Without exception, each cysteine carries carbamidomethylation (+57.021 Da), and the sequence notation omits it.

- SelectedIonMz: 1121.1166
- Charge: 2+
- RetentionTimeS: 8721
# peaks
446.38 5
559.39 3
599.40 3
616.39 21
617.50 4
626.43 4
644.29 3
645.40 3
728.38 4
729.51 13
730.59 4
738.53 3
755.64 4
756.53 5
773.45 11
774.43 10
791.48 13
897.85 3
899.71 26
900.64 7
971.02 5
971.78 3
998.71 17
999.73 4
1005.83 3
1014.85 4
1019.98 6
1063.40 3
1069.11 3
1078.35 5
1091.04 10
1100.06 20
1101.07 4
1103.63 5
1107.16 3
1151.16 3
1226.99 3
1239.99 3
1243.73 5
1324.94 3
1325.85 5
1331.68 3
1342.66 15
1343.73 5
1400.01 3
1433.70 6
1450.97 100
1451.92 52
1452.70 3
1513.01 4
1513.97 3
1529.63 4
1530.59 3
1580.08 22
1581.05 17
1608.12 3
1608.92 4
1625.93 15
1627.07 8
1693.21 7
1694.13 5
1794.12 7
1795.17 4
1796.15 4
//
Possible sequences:
1. NVSFTLEPNQIVGLIGLNGAGK - 0.99
Theoretical neutral mass: 2240.2165 Da
Cleavages seen: 11 of 21
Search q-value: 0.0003
Observed mass: 2240.219 Da
Peak annotations:
| m/z | ion |
|---|---|
| 446.38 | y5 |
| 559.39 | y6 |
| 616.39 | y7 |
| 729.51 | y8 |
| 899.71 | y10 |
| 998.71 | y11 |
| 1450.97 | y15 |
| 1580.08 | y16 |
| 1693.21 | y17 |
| 1794.12 | y18 |
| 897.85 | y18^2 |
| 1014.85 | y20^2 |
| 791.48 | b7 |
| 1243.73 | b11 |
| 1342.66 | b12 |
| 1513.01 | b14 |
| 1625.93 | b15 |
| 599.40 | y7-NH3 |
| 645.40 | b6-NH3 |
| 773.45 | b7-H2O |
| 1325.85 | b12-NH3 |
| 1608.12 | b15-H2O |
| 1608.92 | b15-NH3 |
| 617.50 | y7 M+1 |
| 730.59 | y8 M+1 |
| 900.64 | y10 M+1 |
| 999.73 | y11 M+1 |
| 1343.73 | b12 M+1 |
| 1451.92 | y15 M+1 |
| 1513.97 | b14 M+1 |
| 1581.05 | y16 M+1 |
| 1627.07 | b15 M+1 |
| 1694.13 | y17 M+1 |
| 1795.17 | y18 M+1 |

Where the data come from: The sample was sourced from Bacillus subtilis subsp. subtilis str. 168. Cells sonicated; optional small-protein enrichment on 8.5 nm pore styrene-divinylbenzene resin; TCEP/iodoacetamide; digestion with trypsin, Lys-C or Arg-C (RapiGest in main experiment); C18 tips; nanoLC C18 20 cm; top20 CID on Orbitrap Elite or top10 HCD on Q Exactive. Conditions of this sample: strain: 168 trp+; material: cells; extract: Lys-C digest; method: LTQ Orbitrap Elite, CID. For digestion, trypsin was used. Peptides were fragmented with CID. MS2 resolution: low (0.5 m/z tolerance).